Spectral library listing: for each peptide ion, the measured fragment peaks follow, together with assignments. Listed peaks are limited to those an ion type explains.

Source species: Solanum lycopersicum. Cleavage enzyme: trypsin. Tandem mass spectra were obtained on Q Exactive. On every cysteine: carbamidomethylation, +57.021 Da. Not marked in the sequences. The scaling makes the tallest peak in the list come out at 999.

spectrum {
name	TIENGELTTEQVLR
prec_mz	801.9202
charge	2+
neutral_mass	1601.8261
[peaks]
- 1388.705: I = 328 y12
- 1259.662: I = 336 y11
- 1145.618: I = 283 y10
- 959.559: I = 382 y8
- 846.469: I = 491 y7
- 745.422: I = 261 y6
- 515.329: I = 91 y4
- 244.093: I = 75 int. EN
- 215.139: I = 416 b2
- 197.129: I = 70 b2-H2O
- 187.144: I = 999 a2
- 175.119: I = 215 y1
}
Conf.: secure

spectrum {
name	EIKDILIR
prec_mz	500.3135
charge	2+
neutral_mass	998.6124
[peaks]
- 757.493: I = 602 y6
- 740.468: I = 21 y6-NH3
- 694.415: I = 36 b6-H2O
- 629.398: I = 999 y5
- 581.329: I = 51 b5-H2O
- 514.371: I = 570 y4
- 491.309: I = 345 precursor-H2O^2+
- 470.297: I = 31 int. IKDI
- 468.246: I = 181 b4-H2O
- 435.792: I = 21 y7^2+
- 401.287: I = 292 y3
- 379.251: I = 219 y6^2+
- 370.737: I = 136 y6-NH3^2+
- 357.214: I = 37 int. IKD
- 342.203: I = 45 int. DIL
- 288.203: I = 112 y2
- 271.176: I = 58 y2-NH3
- 244.129: I = 21 int. KD
- 242.187: I = 19 int. IK
- 229.118: I = 36 int. DI
- 227.176: I = 31 int. IL
- 225.124: I = 20 b2-H2O
- 215.139: I = 498 a2
- 199.181: I = 33 int. IL-CO
- 175.119: I = 320 y1
- 158.092: I = 44 y1-NH3
}
Conf.: secure